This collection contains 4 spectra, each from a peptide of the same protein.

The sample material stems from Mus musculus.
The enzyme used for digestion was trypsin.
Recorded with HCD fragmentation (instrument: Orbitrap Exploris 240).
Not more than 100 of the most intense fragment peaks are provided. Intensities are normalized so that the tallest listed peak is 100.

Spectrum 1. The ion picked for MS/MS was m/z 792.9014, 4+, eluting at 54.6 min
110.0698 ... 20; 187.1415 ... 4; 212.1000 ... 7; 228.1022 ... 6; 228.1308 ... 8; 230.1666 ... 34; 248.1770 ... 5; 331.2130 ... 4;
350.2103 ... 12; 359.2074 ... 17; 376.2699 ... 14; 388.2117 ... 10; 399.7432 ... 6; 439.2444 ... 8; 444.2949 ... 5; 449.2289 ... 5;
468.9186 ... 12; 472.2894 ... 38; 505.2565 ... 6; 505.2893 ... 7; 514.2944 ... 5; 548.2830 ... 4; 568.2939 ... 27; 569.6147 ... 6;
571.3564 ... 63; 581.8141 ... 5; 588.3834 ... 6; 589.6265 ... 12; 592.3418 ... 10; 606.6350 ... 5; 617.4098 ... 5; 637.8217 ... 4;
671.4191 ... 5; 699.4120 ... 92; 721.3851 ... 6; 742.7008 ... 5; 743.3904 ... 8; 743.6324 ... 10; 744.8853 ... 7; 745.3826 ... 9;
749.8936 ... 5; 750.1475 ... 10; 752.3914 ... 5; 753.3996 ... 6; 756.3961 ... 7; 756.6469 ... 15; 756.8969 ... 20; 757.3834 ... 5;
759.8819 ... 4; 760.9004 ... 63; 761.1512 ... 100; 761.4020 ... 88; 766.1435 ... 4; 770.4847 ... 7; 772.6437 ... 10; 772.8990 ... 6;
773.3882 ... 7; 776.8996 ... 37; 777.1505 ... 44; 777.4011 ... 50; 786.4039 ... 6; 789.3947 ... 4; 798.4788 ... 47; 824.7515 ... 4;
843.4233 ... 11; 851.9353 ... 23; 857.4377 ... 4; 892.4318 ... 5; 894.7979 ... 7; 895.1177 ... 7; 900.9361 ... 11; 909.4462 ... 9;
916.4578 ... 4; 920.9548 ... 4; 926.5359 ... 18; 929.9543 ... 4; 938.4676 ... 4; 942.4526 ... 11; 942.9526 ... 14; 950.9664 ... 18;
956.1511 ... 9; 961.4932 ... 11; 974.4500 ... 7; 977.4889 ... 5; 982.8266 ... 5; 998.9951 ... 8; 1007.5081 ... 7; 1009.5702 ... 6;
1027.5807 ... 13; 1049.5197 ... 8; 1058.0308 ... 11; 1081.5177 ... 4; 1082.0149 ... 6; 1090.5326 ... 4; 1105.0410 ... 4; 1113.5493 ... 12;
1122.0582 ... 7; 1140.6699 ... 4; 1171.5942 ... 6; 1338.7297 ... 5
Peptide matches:
  (+229.16)-ELVQVQTLM(+15.99)DNM(+15.99)TLERERESEK(+229.16) (confidence 0.99)
Peak labels:
m/z 376.27: y1
m/z 592.34: y3
m/z 721.39: y4
m/z 439.24: y5 2+
m/z 581.81: y7 2+
m/z 388.21: y7 3+
m/z 468.92: y9 3+
m/z 753.40: y10 2+
m/z 589.63: y12 3+
m/z 359.21: b1
m/z 472.29: b2
m/z 571.36: b3
m/z 699.41: b4
m/z 798.48: b5
m/z 926.54: b6
m/z 1027.58: b7
m/z 1140.67: b8
m/z 637.82: y8-NH3 2+
m/z 744.89: y10-NH3 2+
m/z 1009.57: b7-H2O
m/z 1338.73: b10-CH4SO
m/z 331.21: a1
m/z 444.29: a2
m/z 671.42: a4
m/z 770.48: a5
m/z 776.90: precursor-CH4SO 4+
m/z 230.17: tag ion
m/z 745.38: y10-NH3 2+ iso1
m/z 777.15: precursor-CH4SO 4+ iso1
m/z 777.40: precursor-CH4SO 4+ iso2

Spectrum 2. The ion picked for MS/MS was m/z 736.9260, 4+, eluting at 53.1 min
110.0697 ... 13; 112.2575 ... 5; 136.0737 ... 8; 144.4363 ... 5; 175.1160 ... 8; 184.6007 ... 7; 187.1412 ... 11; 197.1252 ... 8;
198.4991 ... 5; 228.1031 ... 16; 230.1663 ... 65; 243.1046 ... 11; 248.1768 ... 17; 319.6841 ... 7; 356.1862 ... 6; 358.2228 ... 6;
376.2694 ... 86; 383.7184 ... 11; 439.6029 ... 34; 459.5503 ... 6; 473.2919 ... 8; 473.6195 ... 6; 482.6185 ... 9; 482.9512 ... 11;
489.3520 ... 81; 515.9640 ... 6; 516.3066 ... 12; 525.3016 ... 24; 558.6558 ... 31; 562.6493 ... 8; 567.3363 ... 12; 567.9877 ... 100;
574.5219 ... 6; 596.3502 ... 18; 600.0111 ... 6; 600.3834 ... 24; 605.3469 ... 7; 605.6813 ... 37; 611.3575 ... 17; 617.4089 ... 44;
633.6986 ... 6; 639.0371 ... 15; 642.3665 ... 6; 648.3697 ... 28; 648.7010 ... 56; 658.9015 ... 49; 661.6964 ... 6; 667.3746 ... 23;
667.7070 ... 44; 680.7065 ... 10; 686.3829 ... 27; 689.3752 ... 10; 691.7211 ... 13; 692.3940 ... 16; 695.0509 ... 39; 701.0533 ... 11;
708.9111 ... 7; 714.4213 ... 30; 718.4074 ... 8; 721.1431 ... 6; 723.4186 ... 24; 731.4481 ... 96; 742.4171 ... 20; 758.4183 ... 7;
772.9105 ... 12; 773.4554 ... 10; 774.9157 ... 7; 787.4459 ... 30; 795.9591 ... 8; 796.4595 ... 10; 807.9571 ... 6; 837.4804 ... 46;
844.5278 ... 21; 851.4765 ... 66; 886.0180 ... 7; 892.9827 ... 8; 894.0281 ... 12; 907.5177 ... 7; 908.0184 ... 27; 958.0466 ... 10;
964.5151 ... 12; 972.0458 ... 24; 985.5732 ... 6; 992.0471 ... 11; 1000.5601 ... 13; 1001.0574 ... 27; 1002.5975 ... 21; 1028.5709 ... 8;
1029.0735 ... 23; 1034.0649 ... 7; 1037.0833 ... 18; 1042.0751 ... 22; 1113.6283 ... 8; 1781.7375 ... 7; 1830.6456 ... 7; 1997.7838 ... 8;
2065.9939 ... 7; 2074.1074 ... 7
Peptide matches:
  (+229.16)-QK(+229.16)EK(+229.16)DEQQLQGTINQLK(+229.16) (confidence 0.99)
Peak labels:
m/z 376.27: y1
m/z 489.35: y2
m/z 617.41: y3
m/z 731.45: y4
m/z 473.29: y6 2+
m/z 1002.60: y7
m/z 358.22: b1
m/z 658.90: b5 2+
m/z 439.60: b5 3+
m/z 723.42: b6 2+
m/z 482.62: b6 3+
m/z 787.45: b7 2+
m/z 525.30: b7 3+
m/z 851.48: b8 2+
m/z 567.99: b8 3+
m/z 908.02: b9 2+
m/z 605.68: b9 3+
m/z 972.05: b10 2+
m/z 648.37: b10 3+
m/z 1000.56: b11 2+
m/z 667.37: b11 3+
m/z 701.05: b12 3+
m/z 600.38: y3-NH3
m/z 714.42: y4-NH3
m/z 985.57: y7-NH3
m/z 1113.63: y8-NH3
m/z 992.05: b11-NH3 2+
m/z 1042.08: b12-H2O 2+
m/z 243.10: internal NQ
m/z 356.19: internal INQ
m/z 230.17: tag ion
m/z 482.95: b6 3+ iso1
m/z 648.70: b10 3+ iso1
m/z 667.71: b11 3+ iso1
m/z 1001.06: b11 2+ iso1

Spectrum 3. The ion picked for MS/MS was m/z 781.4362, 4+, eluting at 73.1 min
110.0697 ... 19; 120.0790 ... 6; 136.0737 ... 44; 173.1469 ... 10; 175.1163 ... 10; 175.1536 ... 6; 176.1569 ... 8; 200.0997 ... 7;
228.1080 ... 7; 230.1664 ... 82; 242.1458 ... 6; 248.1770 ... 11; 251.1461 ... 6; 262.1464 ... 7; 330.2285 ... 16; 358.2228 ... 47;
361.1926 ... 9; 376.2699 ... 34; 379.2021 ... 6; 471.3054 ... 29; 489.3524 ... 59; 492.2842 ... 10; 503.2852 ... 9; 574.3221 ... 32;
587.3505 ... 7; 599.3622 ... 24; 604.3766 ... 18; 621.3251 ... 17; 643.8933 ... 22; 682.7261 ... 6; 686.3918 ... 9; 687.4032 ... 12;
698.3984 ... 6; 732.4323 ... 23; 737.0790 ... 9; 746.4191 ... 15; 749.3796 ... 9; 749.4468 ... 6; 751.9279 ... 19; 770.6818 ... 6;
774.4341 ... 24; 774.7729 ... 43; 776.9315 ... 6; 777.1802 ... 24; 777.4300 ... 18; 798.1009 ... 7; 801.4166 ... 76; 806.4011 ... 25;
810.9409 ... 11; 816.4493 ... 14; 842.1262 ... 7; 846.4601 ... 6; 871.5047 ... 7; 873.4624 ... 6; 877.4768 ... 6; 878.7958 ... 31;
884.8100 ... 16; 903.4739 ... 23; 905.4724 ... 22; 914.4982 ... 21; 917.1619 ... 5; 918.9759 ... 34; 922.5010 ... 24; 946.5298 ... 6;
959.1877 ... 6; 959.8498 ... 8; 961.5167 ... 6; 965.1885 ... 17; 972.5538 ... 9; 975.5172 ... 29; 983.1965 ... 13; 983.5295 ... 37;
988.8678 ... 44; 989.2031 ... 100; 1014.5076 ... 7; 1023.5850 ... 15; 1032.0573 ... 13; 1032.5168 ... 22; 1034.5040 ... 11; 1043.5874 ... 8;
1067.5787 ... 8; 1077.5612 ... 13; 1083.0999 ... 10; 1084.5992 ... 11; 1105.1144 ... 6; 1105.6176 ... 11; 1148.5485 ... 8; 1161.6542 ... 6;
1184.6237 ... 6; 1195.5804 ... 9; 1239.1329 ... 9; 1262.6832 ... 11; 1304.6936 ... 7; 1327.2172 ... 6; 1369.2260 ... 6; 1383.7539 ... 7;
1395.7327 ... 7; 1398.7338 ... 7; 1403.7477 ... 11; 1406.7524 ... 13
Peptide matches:
  (+229.16)-QLQSDLYGK(+229.16)ESELLATRQDLK(+229.16) (confidence 0.99)
Peak labels:
m/z 376.27: y1
m/z 489.35: y2
m/z 604.38: y3
m/z 732.43: y4
m/z 587.35: y8 2+
m/z 643.89: y9 2+
m/z 751.93: y11 2+
m/z 816.45: y12 2+
m/z 1023.59: y14 2+
m/z 682.73: y14 3+
m/z 1105.11: y15 2+
m/z 737.08: y15 3+
m/z 1161.65: y16 2+
m/z 774.77: y16 3+
m/z 1262.68: y18 2+
m/z 842.13: y18 3+
m/z 884.81: y19 3+
m/z 922.50: y20 3+
m/z 358.22: b1
m/z 471.31: b2
m/z 599.36: b3
m/z 686.39: b4
m/z 801.42: b5
m/z 914.50: b6
m/z 1077.56: b7
m/z 746.42: b9 2+
m/z 810.94: b10 2+
m/z 918.98: b12 2+
m/z 975.52: b13 2+
m/z 1032.06: b14 2+
m/z 1067.58: b15 2+
m/z 878.80: b19 3+
m/z 871.50: y5-NH3
m/z 972.55: y6-NH3
m/z 1043.59: y7-NH3
m/z 330.23: a1
m/z 776.93: precursor-H2O 4+
m/z 777.18: precursor-NH3 4+
m/z 242.15: internal LQ
m/z 136.07: Y immonium
m/z 230.17: tag ion
m/z 777.43: precursor-NH3 4+ iso1
m/z 1105.62: y15 2+ iso1

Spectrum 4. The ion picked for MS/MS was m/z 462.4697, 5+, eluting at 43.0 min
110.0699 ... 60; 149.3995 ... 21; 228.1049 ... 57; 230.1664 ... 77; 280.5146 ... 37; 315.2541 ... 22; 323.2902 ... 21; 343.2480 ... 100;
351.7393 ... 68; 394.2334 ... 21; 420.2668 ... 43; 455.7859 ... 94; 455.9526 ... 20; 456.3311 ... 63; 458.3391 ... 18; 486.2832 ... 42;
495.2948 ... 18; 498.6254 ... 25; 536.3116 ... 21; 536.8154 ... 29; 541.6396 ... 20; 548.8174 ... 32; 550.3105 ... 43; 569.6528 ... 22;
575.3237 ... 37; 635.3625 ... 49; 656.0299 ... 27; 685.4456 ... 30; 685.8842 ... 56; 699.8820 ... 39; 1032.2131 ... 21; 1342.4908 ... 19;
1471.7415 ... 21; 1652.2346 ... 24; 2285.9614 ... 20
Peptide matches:
  (+229.16)-LLETERQLGEAHGRLK(+229.16) (confidence 0.99)
Peak labels:
m/z 351.74: y4 2+
m/z 420.27: y5 2+
m/z 280.51: y5 3+
m/z 455.79: y6 2+
m/z 548.82: y8 2+
m/z 498.63: y11 3+
m/z 541.64: y12 3+
m/z 575.32: y13 3+
m/z 656.03: y15 3+
m/z 343.25: b1
m/z 456.33: b2
m/z 486.28: b6 2+
m/z 550.31: b7 2+
m/z 635.36: b9 2+
m/z 699.88: b10 2+
m/z 685.45: y4-NH3
m/z 315.25: a1
m/z 110.07: H immonium
m/z 230.17: tag ion

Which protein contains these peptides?
Early endosome antigen 1 (Eea1, Q8BL66).

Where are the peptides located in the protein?
ELVQVQTLMDNMTLERERESEK (229-250), LLETERQLGEAHGRLK (423-438), QKEKDEQQLQGTINQLK (949-965), QLQSDLYGKESELLATRQDLK (1030-1050).

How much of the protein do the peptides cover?
They account for 76 of the protein's 1411 residues (5%).